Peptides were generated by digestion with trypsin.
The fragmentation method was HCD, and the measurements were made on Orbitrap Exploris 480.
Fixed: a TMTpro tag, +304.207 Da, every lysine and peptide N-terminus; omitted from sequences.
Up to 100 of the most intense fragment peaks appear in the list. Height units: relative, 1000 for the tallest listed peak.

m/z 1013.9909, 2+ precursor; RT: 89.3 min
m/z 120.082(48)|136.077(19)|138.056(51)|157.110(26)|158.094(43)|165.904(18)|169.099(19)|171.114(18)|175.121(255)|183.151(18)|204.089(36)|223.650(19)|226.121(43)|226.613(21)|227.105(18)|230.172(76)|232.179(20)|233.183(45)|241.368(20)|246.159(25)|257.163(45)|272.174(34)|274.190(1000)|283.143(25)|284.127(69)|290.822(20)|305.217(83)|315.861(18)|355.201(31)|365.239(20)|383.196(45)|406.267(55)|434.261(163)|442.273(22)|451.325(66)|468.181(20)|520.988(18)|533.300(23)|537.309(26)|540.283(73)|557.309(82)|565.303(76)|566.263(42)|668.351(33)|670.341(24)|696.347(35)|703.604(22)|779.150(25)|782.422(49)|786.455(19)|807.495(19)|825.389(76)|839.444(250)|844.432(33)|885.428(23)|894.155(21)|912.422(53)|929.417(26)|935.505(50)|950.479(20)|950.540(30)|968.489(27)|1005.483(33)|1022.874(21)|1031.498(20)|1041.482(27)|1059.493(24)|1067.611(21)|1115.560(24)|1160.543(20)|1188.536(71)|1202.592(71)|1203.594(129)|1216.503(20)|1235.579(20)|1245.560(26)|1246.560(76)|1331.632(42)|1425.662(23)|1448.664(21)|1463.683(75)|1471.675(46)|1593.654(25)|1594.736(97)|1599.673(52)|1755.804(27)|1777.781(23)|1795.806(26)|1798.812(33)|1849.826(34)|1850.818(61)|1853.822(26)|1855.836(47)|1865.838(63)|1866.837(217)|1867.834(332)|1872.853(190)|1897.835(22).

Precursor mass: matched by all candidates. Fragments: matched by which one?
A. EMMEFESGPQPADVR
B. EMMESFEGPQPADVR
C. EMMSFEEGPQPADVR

Answer: B
Matching b and y ions: 13 for A, 17 for B and 13 for C.

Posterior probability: 99%
Ions assigned:
120.082,immonium F
157.110,y1-H2O
158.094,y1-NH3
169.099,internal-PA
175.121,y1
226.121,internal-PQ
257.163,y2-NH3
274.190,y2
283.143,internal-GPQ
284.127,internal-EGP
305.217,whole tag
383.196,internal-PADV
406.267,a1
434.261,b1
537.309,a2
540.283,y5-NH3
557.309,y5
565.303,b2
668.351,a3
696.347,b3
782.422,y7
825.389,b4
839.444,y8
912.422,b5
950.479,y9-H2O
968.489,y9
1005.483,precursor-NH3++
1031.498,a6
1041.482,b6-H2O
1059.493,b6
1115.560,y10
1160.543,a7
1188.536,b7
1202.592,y11
1245.560,b8
1331.632,y12